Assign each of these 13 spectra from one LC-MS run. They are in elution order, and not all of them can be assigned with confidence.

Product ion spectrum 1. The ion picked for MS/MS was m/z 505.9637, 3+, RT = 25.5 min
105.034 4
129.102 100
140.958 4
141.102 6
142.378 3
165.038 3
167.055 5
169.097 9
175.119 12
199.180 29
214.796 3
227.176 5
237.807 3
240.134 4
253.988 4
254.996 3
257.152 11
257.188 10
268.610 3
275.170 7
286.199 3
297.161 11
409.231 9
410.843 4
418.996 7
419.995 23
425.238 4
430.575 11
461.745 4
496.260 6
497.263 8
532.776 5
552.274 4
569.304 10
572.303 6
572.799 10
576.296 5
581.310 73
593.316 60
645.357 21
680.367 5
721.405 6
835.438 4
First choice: LIKPAASNKPSPHR 0.99
Bond coverage: 9 of 13
Protein match: Centrosomal protein of 162 kDa (Cep162, Q6ZQ06)
Stretches of unproven order: P4-A5, S7-N8, P12-H13
Ion assignments: int. PA-28 (141.102), int. PA (169.097), y1 (175.119), a2 (199.180), b2 (227.176), int. PAA (240.134), y5^2+ (297.161), y3 (409.231), y12^3+ (430.575), y8^2+ (461.745), y4 (496.260), y9^2+ (497.263), int. PAASNK (569.304), y11-18^2+ (572.303), y11-17^2+ (572.799), y11^2+ (581.310), y5 (593.316), y12^2+ (645.357), y6 (721.405)

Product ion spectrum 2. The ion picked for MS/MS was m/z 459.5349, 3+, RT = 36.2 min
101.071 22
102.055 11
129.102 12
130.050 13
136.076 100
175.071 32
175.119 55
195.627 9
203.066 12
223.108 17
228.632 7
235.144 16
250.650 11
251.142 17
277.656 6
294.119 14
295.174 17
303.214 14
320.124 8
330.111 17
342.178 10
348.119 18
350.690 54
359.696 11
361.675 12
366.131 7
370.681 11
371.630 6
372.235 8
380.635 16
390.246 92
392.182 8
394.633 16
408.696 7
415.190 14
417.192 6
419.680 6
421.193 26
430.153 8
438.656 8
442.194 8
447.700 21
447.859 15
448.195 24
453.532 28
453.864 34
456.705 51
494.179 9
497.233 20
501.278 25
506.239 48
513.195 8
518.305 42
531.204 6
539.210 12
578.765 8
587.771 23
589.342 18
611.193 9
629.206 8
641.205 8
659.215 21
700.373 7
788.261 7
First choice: DSSASHC(+57.02)GGGASRK 0.40
Ion assignments: y1-18 (129.102), a2 (175.071), y3^2+ (195.627), b2 (203.066), y5-18^2+ (250.650), y5-17^2+ (251.142), y2 (303.214), y3-18 (372.235), y3 (390.246), y12^3+ (392.182), y13^3+ (421.193), b9^2+ (430.153), precursor-18^3+ (453.532), precursor-17^3+ (453.864), y9-17^2+ (456.705), b11^2+ (494.179), y5-17 (501.278), y5 (518.305), y12-18^2+ (578.765), y12^2+ (587.771)

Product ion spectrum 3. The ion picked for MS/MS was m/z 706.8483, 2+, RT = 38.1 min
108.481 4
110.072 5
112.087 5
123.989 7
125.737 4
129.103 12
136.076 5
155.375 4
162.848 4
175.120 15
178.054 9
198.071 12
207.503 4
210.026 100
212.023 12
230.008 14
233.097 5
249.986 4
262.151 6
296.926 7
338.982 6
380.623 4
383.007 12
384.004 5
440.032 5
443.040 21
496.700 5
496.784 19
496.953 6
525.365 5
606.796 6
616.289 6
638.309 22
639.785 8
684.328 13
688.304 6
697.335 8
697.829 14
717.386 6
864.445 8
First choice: no reliable match

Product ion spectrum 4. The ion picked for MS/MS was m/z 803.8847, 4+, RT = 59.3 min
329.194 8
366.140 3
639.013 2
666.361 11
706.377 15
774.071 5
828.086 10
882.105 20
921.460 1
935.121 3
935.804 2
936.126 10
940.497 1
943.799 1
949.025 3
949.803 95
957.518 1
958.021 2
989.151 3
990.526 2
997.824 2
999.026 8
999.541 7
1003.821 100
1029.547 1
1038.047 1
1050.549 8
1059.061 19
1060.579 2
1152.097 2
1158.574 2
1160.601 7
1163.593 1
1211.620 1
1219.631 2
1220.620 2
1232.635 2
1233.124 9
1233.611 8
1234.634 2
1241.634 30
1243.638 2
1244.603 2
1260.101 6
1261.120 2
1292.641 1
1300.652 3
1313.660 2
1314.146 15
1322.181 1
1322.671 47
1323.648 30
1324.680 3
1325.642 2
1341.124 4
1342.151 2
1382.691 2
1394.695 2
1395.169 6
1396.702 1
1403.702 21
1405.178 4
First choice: no reliable match

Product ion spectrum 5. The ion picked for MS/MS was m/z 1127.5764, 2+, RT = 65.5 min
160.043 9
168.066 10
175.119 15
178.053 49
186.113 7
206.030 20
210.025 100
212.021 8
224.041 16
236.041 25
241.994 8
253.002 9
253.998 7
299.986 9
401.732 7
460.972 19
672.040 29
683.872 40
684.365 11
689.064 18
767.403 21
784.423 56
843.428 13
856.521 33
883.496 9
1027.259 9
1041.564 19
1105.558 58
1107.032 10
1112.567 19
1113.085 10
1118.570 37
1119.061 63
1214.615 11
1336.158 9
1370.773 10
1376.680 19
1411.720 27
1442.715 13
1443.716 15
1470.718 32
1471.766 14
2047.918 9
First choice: TLSSPSNRPSGEASVPPTSAVGR 0.60
Ion assignments: y1 (175.119), y8-17 (767.403), y8 (784.423), b8 (843.428), y9 (883.496), y11 (1041.564), precursor-18^2+ (1118.570), precursor-17^2+ (1119.061), y15 (1411.720), a15 (1442.715), a15 M+1 (1443.716), b15 (1470.718)

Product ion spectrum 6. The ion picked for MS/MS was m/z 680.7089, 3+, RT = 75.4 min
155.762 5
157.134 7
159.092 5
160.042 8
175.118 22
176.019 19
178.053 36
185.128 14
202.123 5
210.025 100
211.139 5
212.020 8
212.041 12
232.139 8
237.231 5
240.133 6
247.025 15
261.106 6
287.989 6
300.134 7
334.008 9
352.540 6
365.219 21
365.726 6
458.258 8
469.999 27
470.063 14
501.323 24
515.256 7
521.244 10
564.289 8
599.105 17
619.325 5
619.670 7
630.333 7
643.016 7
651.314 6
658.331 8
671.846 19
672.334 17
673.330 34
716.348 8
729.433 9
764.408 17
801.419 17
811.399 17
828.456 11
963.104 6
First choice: LAAEKGIDLTQVKGTGPEGR 0.90
Bond coverage: 8 of 19
Protein match: Dihydrolipoyllysine-residue acetyltransferase component of pyruvate dehydrogenase complex, mitochondrial (Dlat, Q8BMF4)
Stretches of unproven order: L1-A2, A3-E4, G6-V12, G14-T15, G16-E18
Ion assignments: a2 (157.134), y1 (175.118), b2 (185.128), y2 (232.139), y5 (515.256), y7 (673.330), y15^2+ (764.408), y8 (801.419), y16^2+ (828.456)

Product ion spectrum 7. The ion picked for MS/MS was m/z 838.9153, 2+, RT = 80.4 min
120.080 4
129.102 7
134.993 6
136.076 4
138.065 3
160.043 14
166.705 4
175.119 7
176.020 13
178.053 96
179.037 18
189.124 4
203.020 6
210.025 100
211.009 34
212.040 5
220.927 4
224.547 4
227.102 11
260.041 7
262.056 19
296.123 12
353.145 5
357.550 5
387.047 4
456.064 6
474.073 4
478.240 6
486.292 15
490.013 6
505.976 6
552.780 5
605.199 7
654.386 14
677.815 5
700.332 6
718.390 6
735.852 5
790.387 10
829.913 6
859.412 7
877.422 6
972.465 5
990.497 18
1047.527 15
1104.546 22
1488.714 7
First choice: RYASGPSASLGGPESAVA 0.90
Bond coverage: 7 of 17
Protein match: Plectin (Plec, Q9QXS1)
Stretches of unproven order: R1-S4, G5-A8, P13-A16, V17-A18
Ion assignments: imm. Y (136.076), y2 (189.124), b4 (478.240), b12^2+ (552.780), b15-18^2+ (700.332), b16-18^2+ (735.852), b8 (790.387), precursor-18^2+ (829.913), b9-18 (859.412), b9 (877.422), b10 (990.497), b11 (1047.527), b12 (1104.546), b16 (1488.714)

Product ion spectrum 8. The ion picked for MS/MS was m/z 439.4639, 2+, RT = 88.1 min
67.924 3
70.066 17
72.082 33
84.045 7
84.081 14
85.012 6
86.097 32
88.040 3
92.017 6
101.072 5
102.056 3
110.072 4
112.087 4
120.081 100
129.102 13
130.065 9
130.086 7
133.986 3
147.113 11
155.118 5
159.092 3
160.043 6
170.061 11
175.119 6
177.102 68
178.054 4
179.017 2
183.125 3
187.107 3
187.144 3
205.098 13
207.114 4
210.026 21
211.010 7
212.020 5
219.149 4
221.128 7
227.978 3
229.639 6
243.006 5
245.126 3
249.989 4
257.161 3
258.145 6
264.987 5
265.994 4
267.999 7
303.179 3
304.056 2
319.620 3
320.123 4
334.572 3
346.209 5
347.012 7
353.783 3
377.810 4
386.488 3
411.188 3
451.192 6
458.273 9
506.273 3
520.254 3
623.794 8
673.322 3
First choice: no confident match

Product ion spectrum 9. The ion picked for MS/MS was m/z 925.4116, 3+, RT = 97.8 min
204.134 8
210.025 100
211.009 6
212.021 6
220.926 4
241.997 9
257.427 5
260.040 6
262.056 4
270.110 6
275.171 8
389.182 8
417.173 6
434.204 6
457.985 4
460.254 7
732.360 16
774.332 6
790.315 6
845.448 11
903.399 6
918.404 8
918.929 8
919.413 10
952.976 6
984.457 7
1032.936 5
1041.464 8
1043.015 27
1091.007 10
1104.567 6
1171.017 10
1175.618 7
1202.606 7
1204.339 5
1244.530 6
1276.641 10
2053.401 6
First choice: QGTFC(+57.02)VDC(+57.02)ETYHTAASTLGSQGQAGK 0.90
Bond coverage: 12 of 25
Stretches of unproven order: Q1-T3, D7-H12, A15-T17, G19-Q21, G22-Q23, G25-K26
Ion assignments: y2 (204.134), b3-17 (270.110), y3 (275.171), b4-17 (417.173), b4 (434.204), y5 (460.254), y8 (732.360), b7-18 (790.315), y9 (845.448), precursor-18^3+ (919.413), y20-17^2+ (1032.936), y20^2+ (1041.464), y21^2+ (1091.007), y12 (1104.567), y22^2+ (1171.017), y13 (1175.618), y23^2+ (1244.530), y14 (1276.641)

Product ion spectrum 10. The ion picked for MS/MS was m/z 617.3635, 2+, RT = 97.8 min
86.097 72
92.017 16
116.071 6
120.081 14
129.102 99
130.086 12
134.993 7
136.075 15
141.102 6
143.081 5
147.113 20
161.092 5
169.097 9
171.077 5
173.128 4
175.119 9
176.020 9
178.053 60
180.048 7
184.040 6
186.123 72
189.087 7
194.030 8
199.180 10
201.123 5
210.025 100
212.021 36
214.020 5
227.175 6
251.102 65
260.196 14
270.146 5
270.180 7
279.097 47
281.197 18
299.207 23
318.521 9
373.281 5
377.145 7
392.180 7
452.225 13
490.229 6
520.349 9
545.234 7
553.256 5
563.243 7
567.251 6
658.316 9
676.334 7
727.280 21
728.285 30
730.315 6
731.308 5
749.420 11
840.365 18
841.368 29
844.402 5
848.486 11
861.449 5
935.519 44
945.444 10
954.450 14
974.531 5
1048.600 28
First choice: GKISVNDFIIK 0.99
Bond coverage: 8 of 10
Protein match: Dihydrolipoyllysine-residue acetyltransferase component of pyruvate dehydrogenase complex, mitochondrial (Dlat, Q8BMF4)
Stretches of unproven order: G1-K2, N6-D7
Ion assignments: imm. L/I (86.097), imm. F (120.081), y1-18 (129.102), y1-17 (130.086), y1 (147.113), b2-17 (169.097), b2 (186.123), y2 (260.196), b3-18 (281.197), b3 (299.207), y3 (373.281), int. NDF (377.145), int. NDFI (490.229), y4 (520.349), y6 (749.420), y7 (848.486), b8 (861.449), y8 (935.519), b9 (974.531), y9 (1048.600)

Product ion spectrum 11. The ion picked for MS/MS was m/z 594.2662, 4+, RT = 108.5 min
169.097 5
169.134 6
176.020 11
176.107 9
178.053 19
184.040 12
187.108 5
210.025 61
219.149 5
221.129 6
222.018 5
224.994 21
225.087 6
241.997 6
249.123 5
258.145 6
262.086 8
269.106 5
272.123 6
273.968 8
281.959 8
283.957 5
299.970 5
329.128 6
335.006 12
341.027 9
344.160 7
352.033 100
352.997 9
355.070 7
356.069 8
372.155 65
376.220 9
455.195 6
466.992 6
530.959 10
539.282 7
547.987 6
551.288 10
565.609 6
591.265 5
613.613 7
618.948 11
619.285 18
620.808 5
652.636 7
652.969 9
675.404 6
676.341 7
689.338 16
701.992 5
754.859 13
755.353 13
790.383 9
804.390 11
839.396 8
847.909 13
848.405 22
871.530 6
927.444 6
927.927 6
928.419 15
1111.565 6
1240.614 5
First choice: no confident match
Several fragments fit a peptide of similar m/z: GDVFTC(+57.02)SVMHEALHNHYTQK, charge 4, m/z 594.27; its peaks: b3 (272.123), y3 (376.220), y4 (539.282), y5 (676.341), y6 (790.383), y7 (927.444), y9 (1111.565), y10 (1240.614)

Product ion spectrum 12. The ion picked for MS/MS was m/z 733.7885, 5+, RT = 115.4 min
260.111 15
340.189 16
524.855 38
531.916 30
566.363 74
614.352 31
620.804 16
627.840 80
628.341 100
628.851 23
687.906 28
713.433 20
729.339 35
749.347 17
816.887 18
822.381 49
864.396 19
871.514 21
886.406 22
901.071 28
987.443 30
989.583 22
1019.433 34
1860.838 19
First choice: no peptide assigned

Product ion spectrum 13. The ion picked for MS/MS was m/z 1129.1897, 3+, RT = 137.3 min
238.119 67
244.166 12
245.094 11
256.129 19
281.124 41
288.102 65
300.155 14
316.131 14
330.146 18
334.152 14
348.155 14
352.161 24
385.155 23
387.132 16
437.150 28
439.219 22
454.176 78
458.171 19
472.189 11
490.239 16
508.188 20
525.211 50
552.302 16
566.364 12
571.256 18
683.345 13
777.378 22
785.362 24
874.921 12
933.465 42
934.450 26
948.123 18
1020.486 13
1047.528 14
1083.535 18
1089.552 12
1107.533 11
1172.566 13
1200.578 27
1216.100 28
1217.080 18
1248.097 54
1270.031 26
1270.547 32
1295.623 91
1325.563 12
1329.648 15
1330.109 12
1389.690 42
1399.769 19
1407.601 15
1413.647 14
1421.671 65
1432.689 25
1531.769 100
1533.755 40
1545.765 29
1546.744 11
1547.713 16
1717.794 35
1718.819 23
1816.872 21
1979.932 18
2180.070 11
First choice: no confident match

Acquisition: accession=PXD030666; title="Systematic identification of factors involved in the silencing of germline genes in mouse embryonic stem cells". The analysed material came from Mus musculus. The study seeks factors that silence germline genes in mouse embryonic stem cells, using a genome-wide CRISPR knockout screen with a Dazl-GFP reporter. For proteomics, endogenous USP7 was immunoprecipitated from wild-type and Usp7-knockout embryonic stem cells in three independent experiments. The knockout cells serve as the negative control for identifying USP7 interactors. Sample conditions: material: embryonic stem cells; genotype: Usp7 knockout; treatment: anti-USP7 immunoprecipitation; extract: USP7 immunoprecipitate. Digest: trypsin. Spectra were acquired on Q Exactive Plus.